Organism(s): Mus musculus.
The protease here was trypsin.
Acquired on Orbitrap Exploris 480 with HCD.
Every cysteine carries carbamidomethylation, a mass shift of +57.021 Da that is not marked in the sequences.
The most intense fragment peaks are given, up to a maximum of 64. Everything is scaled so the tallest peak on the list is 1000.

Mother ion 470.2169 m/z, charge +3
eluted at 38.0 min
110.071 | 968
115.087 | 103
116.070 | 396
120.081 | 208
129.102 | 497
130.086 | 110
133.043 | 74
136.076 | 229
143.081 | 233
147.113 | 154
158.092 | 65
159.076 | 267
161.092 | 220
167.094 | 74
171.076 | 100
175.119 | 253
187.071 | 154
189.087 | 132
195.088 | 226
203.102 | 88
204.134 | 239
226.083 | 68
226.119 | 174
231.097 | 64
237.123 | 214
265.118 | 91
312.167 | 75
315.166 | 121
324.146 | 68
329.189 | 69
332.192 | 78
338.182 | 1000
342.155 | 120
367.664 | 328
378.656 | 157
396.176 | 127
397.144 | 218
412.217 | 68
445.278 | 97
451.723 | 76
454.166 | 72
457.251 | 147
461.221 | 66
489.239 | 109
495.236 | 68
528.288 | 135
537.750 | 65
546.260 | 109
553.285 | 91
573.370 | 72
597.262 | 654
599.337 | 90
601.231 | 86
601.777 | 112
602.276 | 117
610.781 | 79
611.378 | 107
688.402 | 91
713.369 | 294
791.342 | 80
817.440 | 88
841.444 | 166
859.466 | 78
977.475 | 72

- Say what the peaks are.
  147.113 y1, 204.134 y2, 332.192 y3, 445.278 y4, 573.370 y5, 688.402 y6, 817.440 y7, 977.475 y8, 489.239 y8²⁺, 546.260 y9²⁺, 610.781 y10²⁺, 189.087 b2, 129.102 y1-H2O, 130.086 y1-NH3, 315.166 y3-NH3, 537.750 y9-NH3²⁺, 601.777 y10-H2O²⁺, 171.076 b2-H2O, 161.092 a2, 133.043 imm C(cam), 602.276 y10-H2O²⁺ isotope

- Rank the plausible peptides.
  1) STENCEDKLQGK: 99%

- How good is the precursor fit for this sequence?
  The m/z should be 470.2173 in theory, so the error is -0.8 ppm.